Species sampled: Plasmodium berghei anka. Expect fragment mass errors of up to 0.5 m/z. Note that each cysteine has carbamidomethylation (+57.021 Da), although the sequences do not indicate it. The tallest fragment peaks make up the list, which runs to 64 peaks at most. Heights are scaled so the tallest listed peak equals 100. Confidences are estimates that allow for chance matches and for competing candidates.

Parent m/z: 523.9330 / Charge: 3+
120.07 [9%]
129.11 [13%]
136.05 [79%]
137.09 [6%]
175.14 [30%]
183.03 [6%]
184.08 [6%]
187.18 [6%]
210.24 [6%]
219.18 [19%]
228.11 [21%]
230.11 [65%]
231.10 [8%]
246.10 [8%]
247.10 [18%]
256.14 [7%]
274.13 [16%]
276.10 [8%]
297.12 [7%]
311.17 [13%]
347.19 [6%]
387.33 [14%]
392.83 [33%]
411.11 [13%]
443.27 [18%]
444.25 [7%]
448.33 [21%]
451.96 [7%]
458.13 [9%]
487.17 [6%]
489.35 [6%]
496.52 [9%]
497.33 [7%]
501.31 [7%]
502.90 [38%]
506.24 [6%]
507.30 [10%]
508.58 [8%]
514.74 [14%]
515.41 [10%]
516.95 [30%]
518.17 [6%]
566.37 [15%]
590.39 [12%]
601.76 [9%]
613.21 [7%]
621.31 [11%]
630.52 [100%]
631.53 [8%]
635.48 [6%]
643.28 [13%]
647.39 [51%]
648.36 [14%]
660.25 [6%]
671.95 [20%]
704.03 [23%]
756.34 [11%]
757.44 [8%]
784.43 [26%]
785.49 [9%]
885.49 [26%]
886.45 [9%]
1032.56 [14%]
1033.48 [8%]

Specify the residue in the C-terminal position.
R, that is, arginine.

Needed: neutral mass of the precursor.
Subtract 1.00728 from the m/z and multiply the result by 3: 1568.777 Da.

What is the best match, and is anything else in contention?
{"YM[Oxidation]GAVFTHGSISKR": "99%"}

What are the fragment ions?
[(175.14, "y1"), (590.39, "y5"), (647.39, "y6"), (784.43, "y7"), (392.83, "y7²⁺"), (885.49, "y8"), (443.27, "y8²⁺"), (1032.56, "y9"), (516.95, "y9²⁺"), (566.37, "y10²⁺"), (601.76, "y11²⁺"), (630.52, "y12²⁺"), (704.03, "y13²⁺"), (311.17, "b2"), (621.31, "y12-H2O²⁺"), (120.07, "immonium F"), (136.05, "immonium Y"), (648.36, "y6 isotope"), (785.49, "y7 isotope"), (886.45, "y8 isotope"), (1033.48, "y9 isotope")]

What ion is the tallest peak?
m/z 630.52 is due to y12²⁺, that is, the last 12 residues (GAVFTHGSISKR), charge 2+.